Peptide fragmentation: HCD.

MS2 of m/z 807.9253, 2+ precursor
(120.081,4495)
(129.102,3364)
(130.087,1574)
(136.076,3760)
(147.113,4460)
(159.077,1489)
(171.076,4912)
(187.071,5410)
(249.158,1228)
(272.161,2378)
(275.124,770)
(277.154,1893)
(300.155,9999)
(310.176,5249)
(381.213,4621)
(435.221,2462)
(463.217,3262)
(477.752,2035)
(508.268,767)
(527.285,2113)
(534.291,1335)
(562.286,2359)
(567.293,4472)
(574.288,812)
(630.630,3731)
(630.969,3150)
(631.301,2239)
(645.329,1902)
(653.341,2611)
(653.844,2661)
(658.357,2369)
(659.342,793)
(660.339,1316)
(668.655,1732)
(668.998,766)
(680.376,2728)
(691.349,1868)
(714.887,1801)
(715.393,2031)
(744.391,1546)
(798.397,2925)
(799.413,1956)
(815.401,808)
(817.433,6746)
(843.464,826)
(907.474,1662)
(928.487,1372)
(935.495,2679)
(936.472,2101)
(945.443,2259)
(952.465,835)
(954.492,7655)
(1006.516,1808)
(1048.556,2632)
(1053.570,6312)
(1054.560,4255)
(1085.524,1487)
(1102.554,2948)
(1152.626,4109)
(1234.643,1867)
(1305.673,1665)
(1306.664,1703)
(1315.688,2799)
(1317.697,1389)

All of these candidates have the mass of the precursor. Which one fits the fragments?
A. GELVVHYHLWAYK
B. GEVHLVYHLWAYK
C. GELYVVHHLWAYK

Choose C, GELYVVHHLWAYK.

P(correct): 0.99
Identified fragments: 147.113 -> y1 | 310.176 -> y2 | 381.213 -> y3 | 567.293 -> y4 | 680.376 -> y5 | 817.433 -> y6 | 954.492 -> y7 | 477.752 -> y7(2+) | 1053.570 -> y8 | 527.285 -> y8(2+) | 1152.626 -> y9 | 1315.688 -> y10 | 658.357 -> y10(2+) | 714.887 -> y11(2+) | 187.071 -> b2 | 300.155 -> b3 | 463.217 -> b4 | 562.286 -> b5 | 1048.556 -> b9 | 1234.643 -> b10 | 1305.673 -> b11 | 653.341 -> b11(2+) | 129.102 -> y1-H2O | 130.087 -> y1-NH3 | 159.077 -> a2 | 272.161 -> a3 | 435.221 -> a4 | 534.291 -> a5 | 799.413 -> parent-NH3(2+) | 249.158 -> int. LY-CO | 275.124 -> int. HH | 277.154 -> int. LY | 508.268 -> int. HLWA | 574.288 -> int. HHLW | 136.076 -> imm(Y) | 653.844 -> b11(2+) 13C | 715.393 -> y11(2+) 13C